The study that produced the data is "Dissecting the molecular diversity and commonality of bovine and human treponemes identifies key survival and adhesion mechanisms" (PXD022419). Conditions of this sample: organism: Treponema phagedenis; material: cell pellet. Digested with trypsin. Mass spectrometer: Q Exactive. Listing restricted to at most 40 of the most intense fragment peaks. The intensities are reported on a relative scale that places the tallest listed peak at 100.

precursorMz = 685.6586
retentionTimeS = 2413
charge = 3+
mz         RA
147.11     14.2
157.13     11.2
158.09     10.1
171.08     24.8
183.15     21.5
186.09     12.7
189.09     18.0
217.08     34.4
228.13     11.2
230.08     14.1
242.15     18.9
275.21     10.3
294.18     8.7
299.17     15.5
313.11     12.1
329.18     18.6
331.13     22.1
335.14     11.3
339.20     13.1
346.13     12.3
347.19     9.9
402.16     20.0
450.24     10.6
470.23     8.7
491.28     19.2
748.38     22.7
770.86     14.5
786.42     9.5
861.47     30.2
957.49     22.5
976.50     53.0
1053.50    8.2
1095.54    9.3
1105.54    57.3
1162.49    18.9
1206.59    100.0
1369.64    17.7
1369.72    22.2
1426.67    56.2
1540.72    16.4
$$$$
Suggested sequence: TDNAINGYTEDLQESEKK
Certainty: confident, 99%
Mods: none; Elemental formula: C85H135N23O36; Precursor error: +4.8 ppm; Backbone bonds with an ion: 14 of 17; From protein: Nuclease SbcCD subunit C (sbcC, A0AAE6M7S3)
Peak annotations: {"147.11": "y1", "275.21": "y2", "491.28": "y4", "748.38": "y6", "861.47": "y7", "976.50": "y8", "1105.54": "y9", "1206.59": "y10", "1369.64": "y11", "1426.67": "y12", "1540.72": "y13", "770.86": "y13(2+)", "217.08": "b2", "331.13": "b3", "402.16": "b4", "313.11": "b3-H2O", "189.09": "a2", "158.09": "int NA-CO", "186.09": "int NA", "228.13": "int IN", "230.08": "int DN", "242.15": "int LQ", "299.17": "int NAI", "335.14": "int NGY", "346.13": "int TED"}